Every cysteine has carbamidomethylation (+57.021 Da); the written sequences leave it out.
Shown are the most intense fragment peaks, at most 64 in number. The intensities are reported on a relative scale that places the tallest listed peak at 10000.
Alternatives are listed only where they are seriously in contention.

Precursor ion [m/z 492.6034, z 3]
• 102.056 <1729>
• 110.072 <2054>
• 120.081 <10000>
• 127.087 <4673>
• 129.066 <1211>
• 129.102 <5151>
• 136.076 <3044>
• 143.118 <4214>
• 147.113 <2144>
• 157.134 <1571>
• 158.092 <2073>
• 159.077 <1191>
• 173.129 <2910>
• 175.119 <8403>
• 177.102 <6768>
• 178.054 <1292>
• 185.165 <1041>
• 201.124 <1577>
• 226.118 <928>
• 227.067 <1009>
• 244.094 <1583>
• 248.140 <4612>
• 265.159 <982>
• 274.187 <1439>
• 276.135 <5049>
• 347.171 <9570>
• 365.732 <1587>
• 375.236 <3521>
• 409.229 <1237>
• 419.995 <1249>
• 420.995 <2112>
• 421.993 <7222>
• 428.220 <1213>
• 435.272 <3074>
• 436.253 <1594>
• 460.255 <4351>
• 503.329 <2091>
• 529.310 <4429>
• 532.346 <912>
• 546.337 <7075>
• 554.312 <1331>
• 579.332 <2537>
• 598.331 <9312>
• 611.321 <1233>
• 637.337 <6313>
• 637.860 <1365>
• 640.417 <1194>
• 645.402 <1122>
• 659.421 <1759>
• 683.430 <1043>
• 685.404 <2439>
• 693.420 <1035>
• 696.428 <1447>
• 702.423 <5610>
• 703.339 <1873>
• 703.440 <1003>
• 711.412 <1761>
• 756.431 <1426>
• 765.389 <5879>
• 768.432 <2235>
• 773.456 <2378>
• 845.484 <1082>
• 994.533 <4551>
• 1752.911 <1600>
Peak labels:
- imm. E, 102.06
- imm. F, 120.08
- y1-NH3, 158.09
- y1, 175.12
- b4, 428.22
- y3, 435.27
- b6, 598.33
- y5, 637.34
- b7, 711.41
- y7, 765.39
- b8, 768.43
Best candidate: ARAELGLGASDLFR, probability 99%
PTMs: none
Chemical formula: C64H106N20O20
Precursor error: -0.6 ppm
Explained intensity: 27%
Bond coverage: 7 of 13
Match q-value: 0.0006
Residues the ladder does not order: A1-E4, L5-G6, S10-D11, L12-F13

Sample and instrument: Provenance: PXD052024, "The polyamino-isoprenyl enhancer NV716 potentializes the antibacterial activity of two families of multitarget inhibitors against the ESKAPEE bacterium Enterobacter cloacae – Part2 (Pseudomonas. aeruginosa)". This one is from Pseudomonas aeruginosa BWHPSA046. Sample details: strain: PAO1; material: total cell lysate; extract: streptavidin enrichment of desthiobiotin-clicked proteins. Protein cleavage by trypsin. Tandem mass spectra were obtained on Q Exactive Plus. Fragments with a clear isotope pattern were recalculated as singly charged ions.